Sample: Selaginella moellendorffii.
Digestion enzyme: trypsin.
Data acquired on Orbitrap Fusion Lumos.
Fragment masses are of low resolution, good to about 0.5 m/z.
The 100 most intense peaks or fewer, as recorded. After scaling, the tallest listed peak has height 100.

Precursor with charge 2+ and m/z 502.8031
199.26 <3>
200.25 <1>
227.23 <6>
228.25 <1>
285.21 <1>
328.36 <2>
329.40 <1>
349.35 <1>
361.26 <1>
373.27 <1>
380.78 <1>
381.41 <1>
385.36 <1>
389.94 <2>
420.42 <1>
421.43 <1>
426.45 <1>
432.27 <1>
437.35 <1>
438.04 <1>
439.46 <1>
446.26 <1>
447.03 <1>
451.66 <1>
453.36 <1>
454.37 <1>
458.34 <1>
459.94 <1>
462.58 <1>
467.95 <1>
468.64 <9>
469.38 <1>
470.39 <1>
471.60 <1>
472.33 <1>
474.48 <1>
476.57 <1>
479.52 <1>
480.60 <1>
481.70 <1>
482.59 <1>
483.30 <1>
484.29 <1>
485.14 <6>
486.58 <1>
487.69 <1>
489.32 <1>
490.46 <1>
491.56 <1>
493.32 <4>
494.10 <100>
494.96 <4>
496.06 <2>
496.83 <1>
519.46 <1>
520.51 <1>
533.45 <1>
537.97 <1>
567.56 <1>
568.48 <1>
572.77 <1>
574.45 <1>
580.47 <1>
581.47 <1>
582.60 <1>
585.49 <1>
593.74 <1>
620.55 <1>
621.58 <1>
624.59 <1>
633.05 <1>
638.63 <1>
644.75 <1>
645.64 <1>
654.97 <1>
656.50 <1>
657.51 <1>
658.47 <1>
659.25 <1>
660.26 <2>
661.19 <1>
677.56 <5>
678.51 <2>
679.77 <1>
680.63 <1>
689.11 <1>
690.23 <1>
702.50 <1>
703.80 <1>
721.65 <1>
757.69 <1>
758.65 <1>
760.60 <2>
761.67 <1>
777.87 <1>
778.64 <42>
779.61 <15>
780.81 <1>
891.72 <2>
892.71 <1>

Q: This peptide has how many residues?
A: 10 residues.

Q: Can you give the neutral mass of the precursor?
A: A neutral mass of 1003.592 Da follows from (m/z − 1.00728) × 2.

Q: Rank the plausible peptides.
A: ILTGTVATTK
How sure: 99%
Other candidates: n/a

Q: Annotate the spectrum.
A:
y7	677.56
y8	778.64
b2	227.23
a2	199.26
prec-H2O(2+)	494.10
y7 M+1	678.51
y8 M+1	779.61

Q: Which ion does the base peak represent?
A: mz=494.10; ion=prec-H2O(2+); description=the whole peptide after loss of water